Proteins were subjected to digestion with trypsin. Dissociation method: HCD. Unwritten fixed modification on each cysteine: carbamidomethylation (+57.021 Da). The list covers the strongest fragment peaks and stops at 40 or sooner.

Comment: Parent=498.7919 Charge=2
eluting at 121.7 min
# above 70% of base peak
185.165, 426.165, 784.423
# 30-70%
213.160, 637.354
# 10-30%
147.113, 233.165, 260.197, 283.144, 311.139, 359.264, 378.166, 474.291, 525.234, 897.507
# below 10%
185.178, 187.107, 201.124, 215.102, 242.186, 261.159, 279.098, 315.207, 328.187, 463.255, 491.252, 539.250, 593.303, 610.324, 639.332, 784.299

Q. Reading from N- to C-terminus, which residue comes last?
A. K (lysine).

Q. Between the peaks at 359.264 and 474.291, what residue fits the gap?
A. Peak-to-peak difference 115.027; matches aspartate (D), residue mass 115.027.

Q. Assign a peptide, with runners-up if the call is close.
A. VLFYDVLK, probability 99%

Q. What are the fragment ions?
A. 147.113 [y1 +K]; 260.197 [y2 +L]; 359.264 [y3 +V]; 474.291 [y4 +D]; 637.354 [y5 +Y]; 784.423 [y6 +F]; 897.507 [y7 +L]; 213.160 [b2 +VL]; 242.186 [y2-H2O]; 185.165 [a2]; 187.107 [int. DV-CO]; 215.102 [int. DV]; 233.165 [int. LF-CO]; 261.159 [int. LF]; 279.098 [int. YD]; 283.144 [int. FY-CO]; 311.139 [int. FY]; 328.187 [int. DVL]; 378.166 [int. YDV]; 426.165 [int. FYD]; 491.252 [int. YDVL]; 525.234 [int. FYDV]; 539.250 [int. LFYD]